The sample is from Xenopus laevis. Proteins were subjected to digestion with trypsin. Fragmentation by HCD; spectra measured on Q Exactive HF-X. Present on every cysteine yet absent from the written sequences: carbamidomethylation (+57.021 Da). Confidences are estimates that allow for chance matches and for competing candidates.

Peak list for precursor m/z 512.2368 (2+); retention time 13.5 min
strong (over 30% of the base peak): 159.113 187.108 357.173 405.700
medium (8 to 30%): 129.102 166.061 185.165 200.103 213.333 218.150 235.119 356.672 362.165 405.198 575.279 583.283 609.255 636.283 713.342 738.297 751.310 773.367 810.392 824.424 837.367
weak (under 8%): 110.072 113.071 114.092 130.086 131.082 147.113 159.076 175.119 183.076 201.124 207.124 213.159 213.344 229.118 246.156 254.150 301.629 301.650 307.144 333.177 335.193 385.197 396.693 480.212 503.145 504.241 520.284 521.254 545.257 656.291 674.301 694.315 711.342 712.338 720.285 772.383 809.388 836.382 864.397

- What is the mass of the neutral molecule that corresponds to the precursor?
  1022.459 Da, i.e. (m/z − 1.00728) × 2.

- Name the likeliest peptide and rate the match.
  * SVVEEM(+15.99)DAK, probability 0.99

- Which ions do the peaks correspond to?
  129.102 → y1-H2O
130.086 → y1-NH3
147.113 → y1
159.113 → a2
187.108 → b2
201.124 → y2-NH3
218.150 → y2
333.177 → y3
480.212 → y4
545.257 → y5-CH4SO
609.255 → y5
674.301 → y6-CH4SO
720.285 → y6-H2O
738.297 → y6
773.367 → y7-CH4SO
837.367 → y7
Further peaks fit a co-eluting peptide: LVPHAEEAR (2+), giving y1 175.119, b2 213.159, y2 246.156, y4 504.241, y5 575.279, y6 712.338, y7 809.388